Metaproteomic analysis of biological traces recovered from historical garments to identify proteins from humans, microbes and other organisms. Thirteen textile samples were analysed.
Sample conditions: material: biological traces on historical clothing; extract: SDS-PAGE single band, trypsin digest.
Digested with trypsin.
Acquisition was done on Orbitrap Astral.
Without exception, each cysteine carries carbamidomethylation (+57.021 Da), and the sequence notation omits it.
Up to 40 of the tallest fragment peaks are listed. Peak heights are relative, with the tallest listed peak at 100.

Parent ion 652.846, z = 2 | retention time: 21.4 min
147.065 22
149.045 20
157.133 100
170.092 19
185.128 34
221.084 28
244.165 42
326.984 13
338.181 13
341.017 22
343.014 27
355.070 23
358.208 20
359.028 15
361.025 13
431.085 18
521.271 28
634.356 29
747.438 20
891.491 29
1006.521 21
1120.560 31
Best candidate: ALNDGSIIYNPK, probability 0.99
PTMs: none; Calculated monoisotopic mass: 1303.6772 Da; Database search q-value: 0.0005; Neutral mass: 1303.677 Da
Peaks accounted for:
* 157.133 = a2
* 244.165 = y2
* 185.128 = b2
* 1120.560 = y10
* 634.356 = y5
* 891.491 = y8
* 521.271 = y4
* 1006.521 = y9
* 358.208 = y3
* 747.438 = y6